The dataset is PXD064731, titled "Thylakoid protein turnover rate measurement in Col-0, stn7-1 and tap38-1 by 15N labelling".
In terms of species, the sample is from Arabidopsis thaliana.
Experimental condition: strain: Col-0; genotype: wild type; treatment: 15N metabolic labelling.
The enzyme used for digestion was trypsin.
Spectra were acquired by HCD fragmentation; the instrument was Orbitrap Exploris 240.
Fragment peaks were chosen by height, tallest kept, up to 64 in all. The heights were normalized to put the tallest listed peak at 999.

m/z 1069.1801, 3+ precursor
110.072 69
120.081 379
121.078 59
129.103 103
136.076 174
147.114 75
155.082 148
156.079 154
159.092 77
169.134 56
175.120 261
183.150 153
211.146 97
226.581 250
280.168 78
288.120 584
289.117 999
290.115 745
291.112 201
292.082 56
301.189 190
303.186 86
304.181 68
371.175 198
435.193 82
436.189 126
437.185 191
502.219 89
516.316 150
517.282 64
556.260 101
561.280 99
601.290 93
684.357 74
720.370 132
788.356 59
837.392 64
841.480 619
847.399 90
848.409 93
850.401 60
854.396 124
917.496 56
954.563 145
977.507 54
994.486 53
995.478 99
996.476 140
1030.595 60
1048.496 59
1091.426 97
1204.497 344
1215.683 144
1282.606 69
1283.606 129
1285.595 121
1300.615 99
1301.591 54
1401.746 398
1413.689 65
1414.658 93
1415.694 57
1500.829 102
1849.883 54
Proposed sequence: MDNC[Carbamidomethyl]KPC[Carbamidomethyl]GGAIPLC[Carbamidomethyl]MVGEFNLPLDIIDR
Certainty: 90%
Elemental formula: C136H221N37O42S5 | Monoisotopic mass: 3204.4898 Da | Explained intensity: 31% | Bonds covered: 9 of 27 | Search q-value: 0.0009 | Taxon: Arabidopsis thaliana
Labelled peaks: 841.480 -> y7; 1401.746 -> y12; 120.081 -> imm(F); 1204.497 -> b11; 175.120 -> y1; 371.175 -> internal-PLC[Carbamidomethyl]; 516.316 -> y4; 954.563 -> y8; 1215.683 -> y10; 1500.829 -> y13; 556.260 -> internal-PC[Carbamidomethyl]GGAI; 1091.426 -> b10; 601.290 -> internal-PLC[Carbamidomethyl]MV; 502.219 -> internal-PLC[Carbamidomethyl]M